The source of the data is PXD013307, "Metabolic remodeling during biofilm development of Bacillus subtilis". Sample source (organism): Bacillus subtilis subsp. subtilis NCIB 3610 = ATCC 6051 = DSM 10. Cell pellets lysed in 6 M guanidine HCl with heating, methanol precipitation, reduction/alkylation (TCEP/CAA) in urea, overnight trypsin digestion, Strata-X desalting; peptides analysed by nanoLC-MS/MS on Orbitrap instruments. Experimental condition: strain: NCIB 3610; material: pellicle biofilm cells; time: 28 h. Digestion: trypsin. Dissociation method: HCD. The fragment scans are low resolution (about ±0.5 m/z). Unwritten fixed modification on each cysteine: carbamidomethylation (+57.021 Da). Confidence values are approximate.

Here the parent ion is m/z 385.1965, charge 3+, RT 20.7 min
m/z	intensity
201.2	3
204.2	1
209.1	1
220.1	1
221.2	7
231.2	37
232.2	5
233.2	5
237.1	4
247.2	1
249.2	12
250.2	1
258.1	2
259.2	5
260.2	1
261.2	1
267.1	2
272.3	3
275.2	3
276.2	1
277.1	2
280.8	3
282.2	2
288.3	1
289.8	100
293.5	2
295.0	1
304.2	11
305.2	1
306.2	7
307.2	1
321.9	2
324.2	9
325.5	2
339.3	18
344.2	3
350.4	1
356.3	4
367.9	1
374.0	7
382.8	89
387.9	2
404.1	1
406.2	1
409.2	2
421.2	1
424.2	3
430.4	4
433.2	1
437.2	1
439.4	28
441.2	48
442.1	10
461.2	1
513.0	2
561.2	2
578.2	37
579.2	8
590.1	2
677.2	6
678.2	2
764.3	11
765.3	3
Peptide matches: {"EFISVHHER": 0.99}
Theoretical neutral mass: 1152.5676 Da
Explained intensity: 73%
Bond coverage: 6 of 8
From protein: Bifunctional homocysteine S-methyltransferase/5,10-methylenetetrahydrofolate reductase (yitJ, O06745)
Position in protein: 297-305
Taxon: Bacillus subtilis
Interpreted peaks:
- 289.8: y4++
- 382.8: y6++
- 441.2: y3
- 578.2: y4
- 439.4: y7++
- 339.3: y5++
- 249.2: a2
- 764.3: y6
- 304.2: y2
- 442.1: y3 isotope
- 579.2: y4 isotope
- 221.2: y3++
- 677.2: y5
- 424.2: y3-NH3
- 765.3: y6 isotope
- 561.2: y4-NH3
- 678.2: y5 isotope